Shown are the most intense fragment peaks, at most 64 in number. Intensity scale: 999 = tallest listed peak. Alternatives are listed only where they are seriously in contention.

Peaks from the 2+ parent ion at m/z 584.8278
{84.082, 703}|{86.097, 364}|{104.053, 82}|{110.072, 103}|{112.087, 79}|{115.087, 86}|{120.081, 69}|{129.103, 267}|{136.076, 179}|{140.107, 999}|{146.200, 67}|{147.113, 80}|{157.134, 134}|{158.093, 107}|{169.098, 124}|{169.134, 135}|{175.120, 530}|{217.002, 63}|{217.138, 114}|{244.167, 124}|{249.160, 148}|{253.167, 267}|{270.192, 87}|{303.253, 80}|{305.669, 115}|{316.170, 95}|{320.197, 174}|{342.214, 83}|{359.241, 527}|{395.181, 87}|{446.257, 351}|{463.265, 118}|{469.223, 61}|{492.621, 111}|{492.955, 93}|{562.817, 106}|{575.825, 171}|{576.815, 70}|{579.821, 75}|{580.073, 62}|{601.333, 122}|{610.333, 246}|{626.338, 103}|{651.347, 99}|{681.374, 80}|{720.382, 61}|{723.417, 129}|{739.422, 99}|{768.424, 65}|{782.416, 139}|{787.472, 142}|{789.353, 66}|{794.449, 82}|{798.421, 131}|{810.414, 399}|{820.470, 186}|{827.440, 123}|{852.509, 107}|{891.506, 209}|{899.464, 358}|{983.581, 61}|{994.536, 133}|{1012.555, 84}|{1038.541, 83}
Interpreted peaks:
175.12: y1
359.24: y2
651.35: y4
798.42: y5
899.46: y6
270.19: b2
681.37: b5
810.41: b6
994.54: b7
158.09: y1-NH3
342.21: y2-NH3
1038.54: y7-NH3
253.17: b2-NH3
782.42: a6
575.83: precursor-H2O++
86.10: immonium L/I
112.09: immonium R-NH3
120.08: immonium F
136.08: immonium Y
Proposed peptides:
* LRTFYEK(prop)R | 0.90
Modifications: propionylation on K7
Calculated mass: 1167.6400 Da
Share of listed intensity explained: 37%
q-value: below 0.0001
Protein: Small ribosomal subunit protein eS6 (RPS6, P62753)
Residues: 24-31
Taxon: Homo sapiens

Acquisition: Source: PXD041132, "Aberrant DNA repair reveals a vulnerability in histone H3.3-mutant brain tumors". Derived from Homo sapiens. Peptides were produced with trypsin as the protease. The peptide ions were fragmented by HCD; the mass spectrometer was Q Exactive HF.